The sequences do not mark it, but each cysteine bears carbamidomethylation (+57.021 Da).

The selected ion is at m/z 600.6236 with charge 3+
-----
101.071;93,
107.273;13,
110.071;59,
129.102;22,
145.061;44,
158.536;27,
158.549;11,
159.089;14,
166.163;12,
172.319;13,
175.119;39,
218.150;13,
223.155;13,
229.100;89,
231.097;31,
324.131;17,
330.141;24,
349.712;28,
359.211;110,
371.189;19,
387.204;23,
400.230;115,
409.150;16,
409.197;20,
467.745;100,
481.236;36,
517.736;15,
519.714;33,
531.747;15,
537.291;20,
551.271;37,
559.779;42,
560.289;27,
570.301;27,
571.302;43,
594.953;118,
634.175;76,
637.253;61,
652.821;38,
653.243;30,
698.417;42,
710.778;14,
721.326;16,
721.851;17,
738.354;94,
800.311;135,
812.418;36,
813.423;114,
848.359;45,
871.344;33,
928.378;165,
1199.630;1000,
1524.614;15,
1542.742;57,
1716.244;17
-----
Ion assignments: 175.119 [y1] | 400.230 [y3] | 537.291 [y4] | 738.354 [y6] | 467.745 [y8++] | 559.779 [y10++] | 652.821 [y12++] | 481.236 [y13+++] | 1542.742 [y14] | 531.747 [b10++] | 721.326 [y6-NH3] | 551.271 [y10-NH3++] | 848.359 [b8-H2O] | 594.953 [precursor-NH3+++] | 324.131 [int. HGE] | 101.071 [Q immonium] | 110.071 [H immonium] | 159.089 [W immonium]
Best match: WATHGEPSPVNSHPQR [99%]
Mods: none
Theoretical neutral mass: 1798.8499 Da
Precursor error: -0.5 ppm
Cleavages seen: 9 of 15
Protein match: Glutamine--fructose-6-phosphate aminotransferase [isomerizing] 1 (GFPT1, Q06210)
Organism: Homo sapiens
Order not fixed by the main ion series: W1-A2, G5-E6, P7-S8, P9-V10, N11-S12, P14-Q15

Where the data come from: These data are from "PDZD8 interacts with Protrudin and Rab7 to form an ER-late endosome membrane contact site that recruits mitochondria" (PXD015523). The sample comes from Homo sapiens. Recorded for this sample: strain: HCT116; material: cells; treatment: DSP crosslinking; extract: immunoprecipitation, on-bead tryptic digest. Digestion protease: trypsin. For these measurements the instrument was Q Exactive Plus. Charge deconvolution was applied to those fragments whose charge was readable.